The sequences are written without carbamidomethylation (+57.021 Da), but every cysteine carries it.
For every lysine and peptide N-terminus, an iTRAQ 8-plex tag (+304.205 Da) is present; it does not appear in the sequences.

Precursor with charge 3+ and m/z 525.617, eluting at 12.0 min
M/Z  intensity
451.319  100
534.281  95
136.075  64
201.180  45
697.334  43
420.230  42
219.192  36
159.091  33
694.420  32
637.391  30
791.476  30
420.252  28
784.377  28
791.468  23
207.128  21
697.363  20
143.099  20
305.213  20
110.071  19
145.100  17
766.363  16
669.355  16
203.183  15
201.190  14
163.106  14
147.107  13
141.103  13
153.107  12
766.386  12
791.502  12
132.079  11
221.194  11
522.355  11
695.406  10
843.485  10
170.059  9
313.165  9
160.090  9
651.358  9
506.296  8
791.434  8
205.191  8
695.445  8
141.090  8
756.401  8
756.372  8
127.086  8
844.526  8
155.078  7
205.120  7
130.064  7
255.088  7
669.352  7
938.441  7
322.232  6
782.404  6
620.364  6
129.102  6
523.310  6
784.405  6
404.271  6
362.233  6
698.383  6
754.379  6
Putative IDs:
* DNYSPGWK, secure
Chemical formula: C58[13C]14H107N17[15N]2O20
Calculated mass: 1573.8350 Da
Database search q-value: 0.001
Labelled peaks: Imm-Y 136.08 | Imm-W 159.09 | cleaved tag 305.21 | y1 451.32 | a2 506.30 | b2 534.28 | y2-NH3 620.36 | y2 637.39 | a3 669.35 | y3 694.42 | b3 697.33 | b4-H2O 766.36 | b4 784.38 | y4 791.47 | b6 938.44

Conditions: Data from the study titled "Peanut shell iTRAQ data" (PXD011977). The sample comes from Arachis hypogaea. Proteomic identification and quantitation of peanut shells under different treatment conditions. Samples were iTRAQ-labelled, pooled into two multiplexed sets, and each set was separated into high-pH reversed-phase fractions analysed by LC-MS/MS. Sample conditions: run type: fraction series; material: shell; extract: high-pH reversed-phase peptide fraction; itraq channels: mixed treatment conditions. Enzymatic digestion was performed using trypsin. Analysis was carried out on TripleTOF 5600.